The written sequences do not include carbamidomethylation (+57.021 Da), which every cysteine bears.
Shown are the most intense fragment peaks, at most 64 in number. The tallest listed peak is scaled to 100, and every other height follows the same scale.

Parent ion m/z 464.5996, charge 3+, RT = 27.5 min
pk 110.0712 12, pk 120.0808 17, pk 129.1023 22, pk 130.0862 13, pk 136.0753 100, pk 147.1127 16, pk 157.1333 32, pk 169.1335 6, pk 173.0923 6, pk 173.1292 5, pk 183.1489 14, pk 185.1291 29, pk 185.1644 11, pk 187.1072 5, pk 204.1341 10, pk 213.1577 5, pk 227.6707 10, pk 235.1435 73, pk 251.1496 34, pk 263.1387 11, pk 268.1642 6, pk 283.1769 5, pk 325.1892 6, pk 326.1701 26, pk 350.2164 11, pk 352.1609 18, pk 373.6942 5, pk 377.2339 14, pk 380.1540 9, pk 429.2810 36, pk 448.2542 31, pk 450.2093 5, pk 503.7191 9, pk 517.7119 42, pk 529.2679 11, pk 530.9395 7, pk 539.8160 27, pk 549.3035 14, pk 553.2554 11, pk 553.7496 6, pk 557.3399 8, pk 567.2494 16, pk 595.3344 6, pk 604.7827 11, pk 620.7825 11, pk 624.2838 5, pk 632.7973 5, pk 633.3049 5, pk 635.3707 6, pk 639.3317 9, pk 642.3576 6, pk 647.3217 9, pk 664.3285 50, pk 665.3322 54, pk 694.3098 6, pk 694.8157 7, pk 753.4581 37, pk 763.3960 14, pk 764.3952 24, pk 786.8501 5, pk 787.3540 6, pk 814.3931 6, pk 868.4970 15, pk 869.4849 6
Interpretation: LAEPLDPVQPGKK, 0.99
Modifications: none
Chemical formula: C63H106N16O19
Calculated monoisotopic mass: 1390.7820 Da
Error: -3.6 ppm
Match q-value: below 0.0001
Species: Homo sapiens
Neutral mass: 1390.777 Da
Specificity: one end was not made by the enzyme
Explained peaks: 129.1023: y1-H2O; 130.0862: y1-NH3; 147.1127: y1; 157.1333: a2; 185.1291: b2; 283.1769: PGK internal; 325.1892: PVQ internal; 326.1701: PLD internal; 377.2339: y7^2+; 429.2810: y4; 539.8160: y10^2+; 557.3399: y5; 595.3344: y11-H2O^2+; 639.3317: b6; 753.4581: y7

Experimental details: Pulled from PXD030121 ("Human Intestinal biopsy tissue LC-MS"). The sample was prepared from Homo sapiens. Proteins were subjected to digestion with trypsin. Instrument = Orbitrap Exploris 480; fragmentation = HCD.